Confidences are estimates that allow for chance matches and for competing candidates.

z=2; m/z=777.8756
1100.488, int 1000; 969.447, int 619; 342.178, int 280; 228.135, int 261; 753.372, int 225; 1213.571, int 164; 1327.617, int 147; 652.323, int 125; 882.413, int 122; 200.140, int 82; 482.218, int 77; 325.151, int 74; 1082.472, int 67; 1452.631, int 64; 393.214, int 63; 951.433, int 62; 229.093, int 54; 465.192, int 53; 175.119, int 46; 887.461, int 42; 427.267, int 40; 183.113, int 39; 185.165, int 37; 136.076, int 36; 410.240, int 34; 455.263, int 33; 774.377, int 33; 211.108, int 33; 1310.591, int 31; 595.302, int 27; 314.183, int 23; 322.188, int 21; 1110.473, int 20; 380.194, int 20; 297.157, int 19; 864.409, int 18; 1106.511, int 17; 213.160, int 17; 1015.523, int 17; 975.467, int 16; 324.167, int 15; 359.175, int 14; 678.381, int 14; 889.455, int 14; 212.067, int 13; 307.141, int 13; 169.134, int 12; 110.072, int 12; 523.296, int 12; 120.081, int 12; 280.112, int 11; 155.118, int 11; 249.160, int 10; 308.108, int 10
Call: LNNIMSETGIC[Carbamidomethyl]FR
Est. probability: 99%
Modified residues: carbamidomethylation on C11
Formula: C65H107N19O21S2
Intensity explained: 86%
Bonds covered: 11 of 12
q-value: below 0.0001
Neutral mass: 1553.737 Da
Identified fragments:
1100.488, int 1000 [y(9)]; 969.447, int 619 [y(8)]; 342.178, int 280 [b(3)]; 228.135, int 261 [b(2)]; 753.372, int 225 [y(6)]; 1213.571, int 164 [y(10)]; 1327.617, int 147 [y(11)]; 652.323, int 125 [y(5)]; 882.413, int 122 [y(7)]; 200.140, int 82 [a(2)]; 482.218, int 77 [y(3)]; 325.151, int 74 [b(3)-NH3]; 1082.472, int 67 [y(9)-H2O]; 1452.631, int 64 [unknown]; 393.214, int 63 [unknown]; 951.433, int 62 [y(8)-H2O]; 229.093, int 54 [internal NN]; 465.192, int 53 [y(3)-NH3]; 175.119, int 46 [y(1)]; 887.461, int 42 [unknown]; 427.267, int 40 [a(4)]; 183.113, int 39 [unknown]; 185.165, int 37 [unknown]; 136.076, int 36 [unknown]; 410.240, int 34 [unknown]; 455.263, int 33 [b(4)]; 774.377, int 33 [unknown]; 211.108, int 33 [b(2)-NH3]; 1310.591, int 31 [y(11)-NH3]; 595.302, int 27 [y(4)]; 314.183, int 23 [a(3)]; 322.188, int 21 [y(2)]; 1110.473, int 20 [unknown]; 380.194, int 20 [unknown]; 297.157, int 19 [unknown]; 864.409, int 18 [y(7)-H2O]; 1106.511, int 17 [unknown]; 213.160, int 17 [unknown]; 1015.523, int 17 [unknown]; 975.467, int 16 [unknown]; 324.167, int 15 [b(3)-H2O]; 359.175, int 14 [internal NIM]; 678.381, int 14 [unknown]; 889.455, int 14 [unknown]; 212.067, int 13 [unknown]; 307.141, int 13 [unknown]; 169.134, int 12 [unknown]; 110.072, int 12 [unknown]; 523.296, int 12 [unknown]; 120.081, int 12 [imm F]; 280.112, int 11 [internal C[Carbamidomethyl]F-CO]; 155.118, int 11 [unknown]; 249.160, int 10 [unknown]; 308.108, int 10 [internal C[Carbamidomethyl]F]

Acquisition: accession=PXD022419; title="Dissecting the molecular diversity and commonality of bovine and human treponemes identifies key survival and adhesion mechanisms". Comparative genomics of bovine digital dermatitis treponemes, human treponemes and a bovine gastrointestinal treponeme, supported by shotgun proteomics of the sequenced strains grown in routine culture. Proteomes were used to confirm expression of genes unique to bovine strains, such as the phosphate utilisation cluster and the mannuronic acid sugar pathway. Sample conditions: organism: Treponema phagedenis; material: cell pellet. Proteins were cut into peptides with trypsin. Tandem mass spectra were obtained on Q Exactive.